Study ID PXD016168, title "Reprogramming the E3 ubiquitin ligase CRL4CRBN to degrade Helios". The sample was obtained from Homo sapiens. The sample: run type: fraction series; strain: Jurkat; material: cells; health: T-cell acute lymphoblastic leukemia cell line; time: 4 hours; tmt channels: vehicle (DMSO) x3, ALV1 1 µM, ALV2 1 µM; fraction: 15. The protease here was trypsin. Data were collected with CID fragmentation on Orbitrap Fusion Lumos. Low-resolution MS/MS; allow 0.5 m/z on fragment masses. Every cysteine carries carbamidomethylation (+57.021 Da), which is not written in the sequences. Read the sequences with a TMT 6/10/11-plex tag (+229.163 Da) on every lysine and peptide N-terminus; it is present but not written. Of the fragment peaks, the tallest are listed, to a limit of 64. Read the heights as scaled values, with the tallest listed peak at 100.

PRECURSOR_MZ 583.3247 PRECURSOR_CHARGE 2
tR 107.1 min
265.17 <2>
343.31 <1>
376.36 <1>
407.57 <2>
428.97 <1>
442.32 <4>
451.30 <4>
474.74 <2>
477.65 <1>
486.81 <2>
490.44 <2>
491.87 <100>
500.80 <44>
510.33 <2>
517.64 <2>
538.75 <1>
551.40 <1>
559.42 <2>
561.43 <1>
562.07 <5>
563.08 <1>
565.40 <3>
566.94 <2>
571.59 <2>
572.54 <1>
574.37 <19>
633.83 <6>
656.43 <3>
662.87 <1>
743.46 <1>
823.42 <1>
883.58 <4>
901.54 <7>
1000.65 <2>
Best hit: IGQGASGTVF [high, 99%]
PTMs: only the fixed ones
Molecular formula: C49[13C]4H85N12[15N]O16
Calculated mass: 1164.6342 Da
Precursor error: +0.6 ppm
Explained intensity: 17%
Protein: Serine/threonine-protein kinase PAK 2 (PAK2, Q13177)
Location: 255-264
Measured neutral mass: 1164.635 Da
Explained peaks: 265.17 y2+, 574.37 precursor-H2O++, 656.43 b5+, 743.46 b6+, 883.58 b8-H2O+, 901.54 b8+, 1000.65 b9+